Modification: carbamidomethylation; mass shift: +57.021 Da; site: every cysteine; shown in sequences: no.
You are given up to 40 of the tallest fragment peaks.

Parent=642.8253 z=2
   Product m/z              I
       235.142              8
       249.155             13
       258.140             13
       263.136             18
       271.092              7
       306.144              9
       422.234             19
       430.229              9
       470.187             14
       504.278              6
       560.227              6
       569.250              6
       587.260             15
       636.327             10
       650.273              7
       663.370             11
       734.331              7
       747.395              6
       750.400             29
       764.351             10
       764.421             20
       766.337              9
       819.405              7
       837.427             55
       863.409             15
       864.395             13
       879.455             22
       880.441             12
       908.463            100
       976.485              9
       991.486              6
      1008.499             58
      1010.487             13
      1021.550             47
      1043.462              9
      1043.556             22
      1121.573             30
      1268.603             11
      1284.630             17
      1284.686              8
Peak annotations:
422.23	y3
636.33	y5
764.42	y6
879.46	y7
1008.50	y8
1121.57	y9
764.35	b6
863.41	b7
1010.49	b8
258.14	y2-NH3
504.28	y4-NH3
747.40	y6-NH3
991.49	y8-NH3
249.16	a2
Leading candidate: YIEDKDVFQK (confident)
Theoretical neutral mass: 1283.6398 Da
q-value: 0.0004
Protein: Cullin-1 (Cul1, Q9WTX6)
Species: Mus musculus
Neutral mass: 1283.636 Da
Residues whose order the peaks leave open: Q9-K10

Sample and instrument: The origin of the sample is Mus musculus. The study asks how loss of the transmembrane protein TMEM232 causes immotile, malformed sperm and male infertility in mice. Sperm from caudal epididymides of three Tmem232 knockout and three wild-type adult mice were compared by TMT-labelled quantitative proteomics. Proteolysis: trypsin. Instrument = timsTOF Pro. Fragment peaks have been charge-reduced to 1+ wherever their charge could be determined.